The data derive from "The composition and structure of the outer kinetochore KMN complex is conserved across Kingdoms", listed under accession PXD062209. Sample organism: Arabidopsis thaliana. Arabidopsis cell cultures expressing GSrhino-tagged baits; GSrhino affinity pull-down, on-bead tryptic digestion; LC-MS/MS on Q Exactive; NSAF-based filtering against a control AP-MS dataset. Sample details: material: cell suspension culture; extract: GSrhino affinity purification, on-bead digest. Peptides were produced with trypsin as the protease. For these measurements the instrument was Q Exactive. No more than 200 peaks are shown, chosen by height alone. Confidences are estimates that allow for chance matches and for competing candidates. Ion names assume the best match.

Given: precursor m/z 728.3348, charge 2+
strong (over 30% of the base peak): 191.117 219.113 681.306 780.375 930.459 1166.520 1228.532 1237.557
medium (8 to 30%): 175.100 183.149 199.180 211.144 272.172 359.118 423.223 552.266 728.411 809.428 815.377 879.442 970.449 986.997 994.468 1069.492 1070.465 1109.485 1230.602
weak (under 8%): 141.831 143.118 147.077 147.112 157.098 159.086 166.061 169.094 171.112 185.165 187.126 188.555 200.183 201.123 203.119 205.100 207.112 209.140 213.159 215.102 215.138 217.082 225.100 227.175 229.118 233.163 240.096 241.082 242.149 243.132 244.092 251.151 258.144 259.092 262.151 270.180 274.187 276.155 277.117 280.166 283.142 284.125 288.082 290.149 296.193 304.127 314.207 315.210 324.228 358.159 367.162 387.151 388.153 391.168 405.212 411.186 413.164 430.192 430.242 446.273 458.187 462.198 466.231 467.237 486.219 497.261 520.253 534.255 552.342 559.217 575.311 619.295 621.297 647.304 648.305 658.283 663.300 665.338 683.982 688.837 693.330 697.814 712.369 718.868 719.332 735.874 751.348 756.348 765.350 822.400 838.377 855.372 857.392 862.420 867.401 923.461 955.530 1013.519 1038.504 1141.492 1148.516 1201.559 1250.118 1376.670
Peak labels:
- y11, 1237.557
- a2, 191.117
- y10, 1166.520
- b2, 219.113
- y6, 780.375
- y5, 681.306
- y8, 994.468
- y7, 879.442
- y4, 552.266
- y3, 423.223
- int AGDD, 359.118
- b3, 290.149
- y1, 147.112
- y2-H2O, 258.144
- int VE-CO, 201.123
- y2, 276.155
- int AGD, 244.092
- y5-H2O, 663.300
- int GDDV, 387.151
- precursor-H2O²⁺, 719.332
- int GDD, 288.082
- y4-H2O, 534.255
- int VE, 229.118
- int VEE, 358.159
- b6-H2O, 559.217
- int EE, 259.092
- y3-H2O, 405.212
- y10-H2O, 1148.516
- int EF, 277.117
- y7-NH3, 862.420
- b7-H2O, 658.283
- b5, 462.198
- int GDDV M+1, 388.153
- int EE-H2O, 241.082
- int DV, 215.102
- a3, 262.151
Sequences that fit:
1) AFAGDDVVEEFEK (99%)
Modifications: none
Calculated mass: 1454.6565 Da
Explained intensity: 54%
Bonds covered: 10 of 12
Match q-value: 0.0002